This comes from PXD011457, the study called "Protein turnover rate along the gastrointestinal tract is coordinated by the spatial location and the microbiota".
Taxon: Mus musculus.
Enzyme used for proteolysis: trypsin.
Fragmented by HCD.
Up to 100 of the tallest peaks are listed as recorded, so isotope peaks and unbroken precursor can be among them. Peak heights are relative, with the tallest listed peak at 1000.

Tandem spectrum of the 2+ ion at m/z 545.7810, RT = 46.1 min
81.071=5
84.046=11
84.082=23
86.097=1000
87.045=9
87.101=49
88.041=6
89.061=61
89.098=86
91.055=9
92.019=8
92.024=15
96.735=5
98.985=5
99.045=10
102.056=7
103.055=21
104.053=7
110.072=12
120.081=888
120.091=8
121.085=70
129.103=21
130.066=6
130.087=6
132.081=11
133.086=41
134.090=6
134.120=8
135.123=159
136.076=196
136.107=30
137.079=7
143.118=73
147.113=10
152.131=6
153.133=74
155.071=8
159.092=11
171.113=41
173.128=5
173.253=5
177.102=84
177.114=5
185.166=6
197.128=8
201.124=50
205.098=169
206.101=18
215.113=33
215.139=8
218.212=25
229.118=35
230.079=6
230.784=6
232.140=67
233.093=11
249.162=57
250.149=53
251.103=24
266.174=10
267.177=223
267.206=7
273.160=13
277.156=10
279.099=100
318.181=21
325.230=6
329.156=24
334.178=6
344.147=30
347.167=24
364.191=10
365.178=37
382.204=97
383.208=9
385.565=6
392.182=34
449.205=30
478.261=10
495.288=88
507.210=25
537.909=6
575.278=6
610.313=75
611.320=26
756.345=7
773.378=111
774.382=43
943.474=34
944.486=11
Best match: FGIYDIDNK[Label:13C(6)], confident
PTMs: a heavy SILAC label on K9
Mass error: +3.3 ppm
Explained intensity: 84%
Bonds covered: 7 of 8
Observed mass: 1089.547 Da
Peaks accounted for: 86.097 imm. L/I, 87.101 imm. L/I+i, 88.041 imm. D, 120.081 imm. F, 121.085 imm. F+i, 135.123 y1-H2O, 136.076 imm. Y, 136.107 y1-NH3, 137.079 imm. Y+i, 143.118 int GI-CO, 153.133 y1, 171.113 int GI, 177.102 a2, 201.124 int DI-CO, 205.098 b2, 206.101 b2+i, 229.118 int DI, 230.079 int DN, 249.162 int IY-CO, 250.149 y2-NH3, 251.103 int YD-CO, 267.177 y2, 277.156 int IY, 279.099 int YD, 318.181 b3, 334.178 int GIY, 344.147 int DID, 364.191 y3-H2O, 365.178 y3-NH3, 382.204 y3, 383.208 y3+i, 392.182 int IYD, 449.205 int GIYD, 478.261 y4-NH3, 495.288 y4, 507.210 int YDID, 610.313 y5, 611.320 y5+i, 756.345 y6-NH3, 773.378 y6, 774.382 y6+i